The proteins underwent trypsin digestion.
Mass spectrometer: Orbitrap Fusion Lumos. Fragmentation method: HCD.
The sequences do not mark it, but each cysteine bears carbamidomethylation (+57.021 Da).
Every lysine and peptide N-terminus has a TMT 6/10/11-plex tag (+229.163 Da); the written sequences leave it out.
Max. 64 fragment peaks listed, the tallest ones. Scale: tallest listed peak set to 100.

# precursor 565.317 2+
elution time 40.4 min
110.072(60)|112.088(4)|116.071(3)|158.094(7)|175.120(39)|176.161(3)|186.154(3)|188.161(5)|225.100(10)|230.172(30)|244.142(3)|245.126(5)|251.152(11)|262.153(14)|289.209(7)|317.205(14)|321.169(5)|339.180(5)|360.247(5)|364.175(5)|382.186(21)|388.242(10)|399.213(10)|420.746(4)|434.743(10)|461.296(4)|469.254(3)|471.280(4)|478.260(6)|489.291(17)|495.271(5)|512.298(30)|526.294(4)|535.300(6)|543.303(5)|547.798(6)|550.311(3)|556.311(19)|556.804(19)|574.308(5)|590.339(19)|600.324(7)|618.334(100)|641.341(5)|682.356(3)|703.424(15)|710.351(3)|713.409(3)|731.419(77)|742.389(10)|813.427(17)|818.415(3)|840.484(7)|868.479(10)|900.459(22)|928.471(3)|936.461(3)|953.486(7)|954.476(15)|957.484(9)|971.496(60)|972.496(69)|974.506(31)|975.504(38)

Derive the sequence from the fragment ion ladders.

In neutral form, the 2+ precursor at m/z 565.317 has a mass of 1128.619 Da.

y-ion series, C-terminus onward, starting at 19.018 (water plus a proton):
y1 175.120: +156.102 = R
y2 262.153: +87.033 = S
y3 399.213: +137.060 = H
y4 512.298: +113.085 = L/I
y5 641.341: +129.043 = E
y6 742.389: +101.048 = T
y7 813.427: +71.038 = A
How far from the last y ion to MH+? 316.20 = S with the terminal +229.16

b ladder as read from the N-terminus, with a proton (1.007) as the base:
b1 317.205: +316.198 = S with the terminal +229.16
b2 388.242: +71.037 = A
b3 489.291: +101.049 = T
b4 618.334: +129.043 = E
b5 731.419: +113.085 = L/I
b6 868.479: +137.060 = H
(MH+ - H2O) less the final b ion: 243.14 = possibly R + S

Sequence matched: SATELHSR (theoretical mass 1128.609 Da). These steps cannot tell L from I.

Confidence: 99%
Annotation: 110.072 [imm. H], 112.088 [imm. R-NH3], 158.094 [y1-NH3+], 175.120 [y1+], 225.100 [int. HS], 230.172 [tag ion], 244.142 [y2-H2O+], 245.126 [y2-NH3+], 251.152 [int. LH], 262.153 [y2+], 289.209 [a1+], 317.205 [b1+], 360.247 [a2+], 382.186 [y3-NH3+], 388.242 [b2+], 399.213 [y3+], 434.743 [b6++], 461.296 [a3+], 469.254 [b7-H2O++], 471.280 [b3-H2O+], 478.260 [b7++], 489.291 [b3+], 495.271 [y4-NH3+], 512.298 [y4+], 556.311 [prec-H2O++], 556.804 [prec-NH3++], 590.339 [a4+], 600.324 [b4-H2O+], 618.334 [b4+], 641.341 [y5+], 703.424 [a5+], 713.409 [b5-H2O+], 731.419 [b5+], 742.389 [y6+], 813.427 [y7+], 840.484 [a6+], 868.479 [b6+]